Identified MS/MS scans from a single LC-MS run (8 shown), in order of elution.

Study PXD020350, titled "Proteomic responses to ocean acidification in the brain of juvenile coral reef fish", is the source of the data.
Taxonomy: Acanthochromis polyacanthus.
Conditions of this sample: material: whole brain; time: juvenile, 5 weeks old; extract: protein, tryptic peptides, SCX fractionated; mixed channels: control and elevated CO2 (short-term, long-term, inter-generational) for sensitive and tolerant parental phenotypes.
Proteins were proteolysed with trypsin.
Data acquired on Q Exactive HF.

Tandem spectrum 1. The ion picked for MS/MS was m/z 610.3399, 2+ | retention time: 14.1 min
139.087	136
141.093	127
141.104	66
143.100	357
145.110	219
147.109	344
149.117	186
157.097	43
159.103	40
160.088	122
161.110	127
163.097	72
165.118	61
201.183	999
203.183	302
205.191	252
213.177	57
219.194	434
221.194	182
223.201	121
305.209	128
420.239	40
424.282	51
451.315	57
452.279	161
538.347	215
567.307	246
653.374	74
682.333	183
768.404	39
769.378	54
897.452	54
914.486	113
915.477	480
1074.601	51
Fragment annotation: 653.374 y5, 768.404 y6, 452.279 b1, 567.307 b2, 424.282 a1
Sequences that fit: {"[+304.2054]-FDHIEVR": 0.85}
Molecular formula: C48[13C]7H86N15[15N]O15; Error: -0.9 ppm; Share of listed intensity explained: 9%; Backbone bonds with an ion: 2 of 6

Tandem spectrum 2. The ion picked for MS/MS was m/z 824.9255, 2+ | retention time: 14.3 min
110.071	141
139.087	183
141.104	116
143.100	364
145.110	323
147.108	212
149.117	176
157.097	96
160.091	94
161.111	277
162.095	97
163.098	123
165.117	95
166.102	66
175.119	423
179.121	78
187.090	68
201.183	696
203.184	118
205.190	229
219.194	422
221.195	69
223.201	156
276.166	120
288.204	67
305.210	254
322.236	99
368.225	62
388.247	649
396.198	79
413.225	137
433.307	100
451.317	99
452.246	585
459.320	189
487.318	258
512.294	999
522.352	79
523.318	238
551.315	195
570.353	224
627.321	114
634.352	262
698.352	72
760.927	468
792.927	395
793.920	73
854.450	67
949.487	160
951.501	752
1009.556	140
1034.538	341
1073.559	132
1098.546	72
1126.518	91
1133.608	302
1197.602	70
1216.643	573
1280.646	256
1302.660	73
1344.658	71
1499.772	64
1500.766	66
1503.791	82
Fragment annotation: 175.119 y1, 276.166 y2, 413.225 y3, 512.294 y4, 627.321 y5, 854.450 y8, 951.501 y9, 1098.546 y10, 1197.602 y11, 452.246 b1, 551.315 b2, 698.352 b3, 396.198 y3-NH3, 1034.538 y10-CH4SO, 1133.608 y11-CH4SO, 487.318 b2-CH4SO, 634.352 b3-CH4SO, 1073.559 b8-CH4SO, 523.318 a2, 792.927 precursor-CH4SO++, 110.071 Imm-H, 305.210 cleaved tag
Sequences that fit: {"[+304.2054]-M[+15.9949]VM[+15.9949]PGGIDVHTR": 0.99}
Molecular formula: C62[13C]7H117N20[15N]O21S2; Error: -0.9 ppm; Share of listed intensity explained: 44%; Backbone bonds with an ion: 9 of 11

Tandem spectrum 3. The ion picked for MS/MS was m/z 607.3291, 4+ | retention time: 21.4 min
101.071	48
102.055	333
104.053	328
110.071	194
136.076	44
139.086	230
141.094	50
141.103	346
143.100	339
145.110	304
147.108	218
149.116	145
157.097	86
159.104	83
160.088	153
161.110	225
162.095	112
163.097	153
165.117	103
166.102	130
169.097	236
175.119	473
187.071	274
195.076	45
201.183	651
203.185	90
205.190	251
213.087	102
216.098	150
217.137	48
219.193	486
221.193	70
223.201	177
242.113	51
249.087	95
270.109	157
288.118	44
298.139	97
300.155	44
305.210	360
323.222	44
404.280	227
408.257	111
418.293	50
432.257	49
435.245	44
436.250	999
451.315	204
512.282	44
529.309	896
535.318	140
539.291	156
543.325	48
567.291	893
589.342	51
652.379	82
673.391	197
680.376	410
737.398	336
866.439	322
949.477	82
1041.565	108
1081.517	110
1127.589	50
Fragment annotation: 175.119 y1, 432.257 y4, 529.309 y5, 589.342 y8++, 673.391 y10++, 436.250 b1, 567.291 b2, 680.376 b3, 737.398 b4, 866.439 b5, 512.282 y5-NH3, 949.477 b6-H2O, 408.257 a1, 539.291 a2, 652.379 a3, 141.103 PA-CO internal, 169.097 PA internal, 187.071 GE internal, 216.098 TN internal, 242.113 PGS internal, 270.109 GET-H2O internal, 288.118 GET internal, 298.139 PAE internal, 300.155 LGE internal, 102.055 Imm-E, 104.053 Imm-M, 305.210 cleaved tag
Sequences that fit: {"[+304.2054]-MMLGETNPAESK[+304.2054]PGSIR": 0.99}
Molecular formula: C89[13C]14H176N28[15N]2O32S2; Error: -1.9 ppm; Share of listed intensity explained: 57%; Backbone bonds with an ion: 10 of 16

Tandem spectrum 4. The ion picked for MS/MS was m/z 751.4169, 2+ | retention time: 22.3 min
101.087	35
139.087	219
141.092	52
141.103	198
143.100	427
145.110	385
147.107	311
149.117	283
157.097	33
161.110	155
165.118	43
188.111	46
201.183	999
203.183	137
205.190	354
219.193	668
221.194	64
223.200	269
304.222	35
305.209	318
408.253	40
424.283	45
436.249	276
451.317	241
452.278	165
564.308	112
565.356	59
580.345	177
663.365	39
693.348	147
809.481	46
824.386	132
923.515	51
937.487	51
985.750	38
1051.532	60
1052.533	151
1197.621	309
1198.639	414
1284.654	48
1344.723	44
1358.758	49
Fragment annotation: 451.317 y1, 565.356 y2, 809.481 y4, 436.249 b1, 564.308 b2, 693.348 b3, 824.386 b4, 408.253 a1, 305.209 cleaved tag
Sequences that fit: {"[+304.2054]-MQEMLNK[+304.2054]": 0.99}
Molecular formula: C50[13C]14H112N16[15N]2O18S2; Error: -4.1 ppm; Share of listed intensity explained: 18%; Backbone bonds with an ion: 6 of 6

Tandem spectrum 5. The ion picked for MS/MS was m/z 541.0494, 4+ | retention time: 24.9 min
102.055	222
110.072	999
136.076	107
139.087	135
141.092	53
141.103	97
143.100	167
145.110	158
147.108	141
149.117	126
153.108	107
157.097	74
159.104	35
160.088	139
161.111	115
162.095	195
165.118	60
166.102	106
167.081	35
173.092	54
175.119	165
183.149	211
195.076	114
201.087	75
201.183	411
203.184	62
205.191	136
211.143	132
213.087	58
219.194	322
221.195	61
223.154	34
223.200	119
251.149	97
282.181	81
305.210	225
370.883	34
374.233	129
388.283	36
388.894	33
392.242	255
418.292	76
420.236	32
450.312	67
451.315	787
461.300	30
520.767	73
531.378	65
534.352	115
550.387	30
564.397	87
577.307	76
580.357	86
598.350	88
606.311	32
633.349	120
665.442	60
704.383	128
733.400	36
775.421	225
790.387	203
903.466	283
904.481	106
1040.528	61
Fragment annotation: 451.315 y1, 598.350 y2, 420.236 y8+++, 392.242 b1, 790.387 b5, 903.466 b6, 1040.528 b7, 520.767 b7++, 577.307 b8++, 534.352 y2-CH4SO, 461.300 a2, 282.181 PIA internal, 102.055 Imm-E, 110.072 Imm-H, 305.210 cleaved tag
Sequences that fit: {"[+304.2054]-SPADDLHLPIAEM[+15.9949]K[+304.2054]": 0.99}
Molecular formula: C81[13C]14H157N23[15N]2O29S; Error: -1.2 ppm; Share of listed intensity explained: 40%; Backbone bonds with an ion: 7 of 13

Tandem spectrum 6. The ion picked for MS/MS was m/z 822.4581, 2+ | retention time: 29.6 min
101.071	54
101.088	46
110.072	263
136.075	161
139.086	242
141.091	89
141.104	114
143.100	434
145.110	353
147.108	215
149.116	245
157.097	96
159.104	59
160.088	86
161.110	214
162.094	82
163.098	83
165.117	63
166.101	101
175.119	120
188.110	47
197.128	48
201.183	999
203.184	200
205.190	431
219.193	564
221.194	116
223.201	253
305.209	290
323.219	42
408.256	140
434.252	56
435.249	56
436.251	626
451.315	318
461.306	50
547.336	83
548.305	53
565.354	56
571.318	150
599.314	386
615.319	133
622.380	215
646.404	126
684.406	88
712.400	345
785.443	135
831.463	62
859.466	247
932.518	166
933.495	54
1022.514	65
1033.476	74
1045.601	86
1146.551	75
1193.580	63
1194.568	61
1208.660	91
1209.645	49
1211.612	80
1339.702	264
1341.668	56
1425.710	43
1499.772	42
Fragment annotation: 451.315 y1, 565.354 y2, 622.380 y3, 785.443 y4, 932.518 y5, 1045.601 y6, 1208.660 y7, 436.251 b1, 599.314 b2, 712.400 b3, 859.466 b4, 1022.514 b5, 1193.580 b7, 408.256 a1, 571.318 a2, 684.406 a3, 136.075 Imm-Y, 305.209 cleaved tag
Sequences that fit: {"[+304.2054]-MYLFYGNK[+304.2054]": 0.99}
Molecular formula: C64[13C]14H118N16[15N]2O18S; Error: +0.8 ppm; Share of listed intensity explained: 34%; Backbone bonds with an ion: 7 of 7
Probable second peptide in the scan: [+304.2054]-ELVPSHQLILTAMDGGTPQR (3+, m/z 823.12): 175.119 y1, 547.336 b2, 615.319 y6, 646.404 b3, 1033.476 y10, 1146.551 y11

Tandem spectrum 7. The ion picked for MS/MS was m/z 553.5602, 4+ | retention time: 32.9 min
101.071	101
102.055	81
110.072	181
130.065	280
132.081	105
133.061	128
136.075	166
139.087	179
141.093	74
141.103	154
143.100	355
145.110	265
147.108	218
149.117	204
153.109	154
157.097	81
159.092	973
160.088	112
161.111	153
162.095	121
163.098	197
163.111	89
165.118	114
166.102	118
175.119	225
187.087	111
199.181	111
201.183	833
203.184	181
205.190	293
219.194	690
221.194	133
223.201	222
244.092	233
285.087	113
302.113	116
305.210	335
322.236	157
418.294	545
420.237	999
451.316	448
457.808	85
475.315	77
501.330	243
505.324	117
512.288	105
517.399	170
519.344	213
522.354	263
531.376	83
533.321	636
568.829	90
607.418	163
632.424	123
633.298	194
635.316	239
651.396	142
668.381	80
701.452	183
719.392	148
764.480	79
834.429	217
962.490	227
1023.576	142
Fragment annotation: 175.119 y1, 607.418 y2, 1023.576 y6, 512.288 y6++, 568.829 y7++, 420.237 b1, 533.321 b2, 719.392 b3, 834.429 b4, 962.490 b5, 505.324 a2, 101.071 Imm-Q, 102.055 Imm-E, 159.092 Imm-W, 305.210 cleaved tag
Sequences that fit: {"[+304.2054]-DLWDQLIAETDK[+304.2054]R": 0.99}
Molecular formula: C84[13C]14H159N25[15N]2O30; Error: -1.8 ppm; Share of listed intensity explained: 32%; Backbone bonds with an ion: 9 of 12

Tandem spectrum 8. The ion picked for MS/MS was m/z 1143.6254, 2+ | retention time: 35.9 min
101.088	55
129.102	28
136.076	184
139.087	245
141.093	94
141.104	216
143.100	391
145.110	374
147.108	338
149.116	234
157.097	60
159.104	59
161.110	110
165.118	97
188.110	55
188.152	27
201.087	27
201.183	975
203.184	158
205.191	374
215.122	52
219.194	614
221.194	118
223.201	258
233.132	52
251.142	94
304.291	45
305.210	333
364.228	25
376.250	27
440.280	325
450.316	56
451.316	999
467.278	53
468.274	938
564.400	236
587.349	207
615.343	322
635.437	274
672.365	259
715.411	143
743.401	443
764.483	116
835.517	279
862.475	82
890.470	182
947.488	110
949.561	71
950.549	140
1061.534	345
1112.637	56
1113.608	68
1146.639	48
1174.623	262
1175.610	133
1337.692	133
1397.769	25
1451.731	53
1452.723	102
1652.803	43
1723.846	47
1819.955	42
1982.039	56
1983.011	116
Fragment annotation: 451.316 y1, 564.400 y2, 635.437 y3, 764.483 y4, 835.517 y5, 949.561 y6, 468.274 b1, 615.343 b2, 672.365 b3, 743.401 b4, 890.470 b5, 947.488 b6, 1061.534 b7, 1174.623 b8, 1337.692 b9, 1451.731 b10, 440.280 a1, 587.349 a2, 715.411 a4, 862.475 a5, 201.087 AE internal, 136.076 Imm-Y, 305.210 cleaved tag
Sequences that fit: {"[+304.2054]-YFGAFGNLYNAEAIK[+304.2054]": 0.99}
Molecular formula: C94[13C]14H160N24[15N]2O28; Error: +2.5 ppm; Share of listed intensity explained: 51%; Backbone bonds with an ion: 14 of 14